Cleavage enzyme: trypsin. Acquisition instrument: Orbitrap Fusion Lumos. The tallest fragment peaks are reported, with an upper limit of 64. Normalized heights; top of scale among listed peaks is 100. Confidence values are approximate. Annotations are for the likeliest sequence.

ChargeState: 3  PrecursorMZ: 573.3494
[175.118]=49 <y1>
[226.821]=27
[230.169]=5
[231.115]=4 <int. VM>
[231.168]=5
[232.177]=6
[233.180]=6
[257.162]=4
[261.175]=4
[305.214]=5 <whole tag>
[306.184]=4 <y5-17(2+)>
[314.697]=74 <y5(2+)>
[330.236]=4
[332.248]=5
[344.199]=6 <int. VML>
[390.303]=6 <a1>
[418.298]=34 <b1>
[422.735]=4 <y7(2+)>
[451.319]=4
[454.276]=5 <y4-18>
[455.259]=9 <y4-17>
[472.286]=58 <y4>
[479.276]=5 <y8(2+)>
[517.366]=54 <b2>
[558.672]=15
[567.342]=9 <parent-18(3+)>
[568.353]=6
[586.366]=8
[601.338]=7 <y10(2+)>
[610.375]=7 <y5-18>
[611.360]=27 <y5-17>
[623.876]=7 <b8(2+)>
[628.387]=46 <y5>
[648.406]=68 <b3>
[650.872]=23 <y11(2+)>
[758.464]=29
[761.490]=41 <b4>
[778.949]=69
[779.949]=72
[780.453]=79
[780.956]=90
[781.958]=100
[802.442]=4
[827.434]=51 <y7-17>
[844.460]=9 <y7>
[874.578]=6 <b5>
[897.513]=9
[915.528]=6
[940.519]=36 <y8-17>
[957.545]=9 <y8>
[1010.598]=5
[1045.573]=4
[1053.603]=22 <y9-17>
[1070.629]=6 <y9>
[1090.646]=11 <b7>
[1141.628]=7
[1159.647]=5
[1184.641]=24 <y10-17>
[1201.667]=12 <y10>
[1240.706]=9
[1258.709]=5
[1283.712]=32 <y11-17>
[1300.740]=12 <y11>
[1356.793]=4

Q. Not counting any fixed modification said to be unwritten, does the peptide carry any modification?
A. Yes, it carries a TMTpro tag on the N-terminus.

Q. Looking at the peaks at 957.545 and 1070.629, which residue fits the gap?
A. Spacing 113.084 -> leucine or isoleucine (L/I), residue mass 113.084.

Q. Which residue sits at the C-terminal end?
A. It is arginine (R).

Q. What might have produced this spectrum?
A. (tmtpro)-IVMLLTDRPSIR
ID confidence: near certain, 99%

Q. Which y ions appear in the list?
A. y1, y4, y5, y7, y8, y9, y10 and y11.

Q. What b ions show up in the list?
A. b1, b2, b3, b4, b5, b7 and b8.

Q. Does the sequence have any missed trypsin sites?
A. It has none.

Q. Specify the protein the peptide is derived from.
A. Lysine--tRNA ligase (lysS, Q6MKP9), residues 481 to 492.